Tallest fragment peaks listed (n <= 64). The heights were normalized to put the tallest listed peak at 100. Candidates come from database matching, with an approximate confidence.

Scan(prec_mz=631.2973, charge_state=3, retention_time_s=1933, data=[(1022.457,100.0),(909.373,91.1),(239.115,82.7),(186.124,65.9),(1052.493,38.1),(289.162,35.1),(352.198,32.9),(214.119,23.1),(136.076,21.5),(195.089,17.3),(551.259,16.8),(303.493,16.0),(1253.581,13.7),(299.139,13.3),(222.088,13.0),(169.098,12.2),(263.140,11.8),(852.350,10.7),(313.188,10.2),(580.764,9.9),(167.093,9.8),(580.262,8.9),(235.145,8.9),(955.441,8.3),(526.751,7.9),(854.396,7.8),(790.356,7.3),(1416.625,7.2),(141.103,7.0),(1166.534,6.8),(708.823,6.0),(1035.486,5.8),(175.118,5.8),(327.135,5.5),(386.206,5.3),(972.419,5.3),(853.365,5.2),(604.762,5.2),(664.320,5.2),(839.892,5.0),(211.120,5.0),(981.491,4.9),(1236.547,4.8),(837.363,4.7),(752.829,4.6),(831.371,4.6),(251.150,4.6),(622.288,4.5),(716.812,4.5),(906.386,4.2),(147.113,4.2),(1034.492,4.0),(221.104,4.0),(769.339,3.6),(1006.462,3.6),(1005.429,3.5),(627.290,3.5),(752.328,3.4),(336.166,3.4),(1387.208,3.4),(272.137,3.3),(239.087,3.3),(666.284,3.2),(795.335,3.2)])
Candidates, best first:
1. NVVYYSNPTW(+3.99)ENHHK (0.90)
Modifications: oxidation to kynurenine on W10
Elemental formula: C85H118N24O26
Error: +2.7 ppm
Backbone bonds with an ion: 11 of 14
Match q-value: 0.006
Taxon: Drosophila melanogaster
Assigned peaks:
mz,ion
147.113,y_1
211.120,y_3^2
664.320,y_5
854.396,y_6
955.441,y_7
1052.493,y_8
526.751,y_8^2
1166.534,y_9
1253.581,y_10
627.290,y_10^2
1416.625,y_11
708.823,y_11^2
790.356,y_12^2
839.892,y_13^2
214.119,b_2
313.188,b_3
837.363,y_6-NH3
1034.492,y_8-H2O
1236.547,y_10-NH3
831.371,y_13-NH3^2
622.288,b_5-NH3
186.124,a_2
136.076,Imm-Y

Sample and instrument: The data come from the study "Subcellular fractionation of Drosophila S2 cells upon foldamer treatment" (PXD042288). The sample was prepared from Drosophila melanogaster. The sample: material: cultured cells; medium: Schneider's Drosophila medium; time: 48 h. The proteins had been digested by trypsin. Precursors were fragmented using HCD; instrument: Q Exactive HF.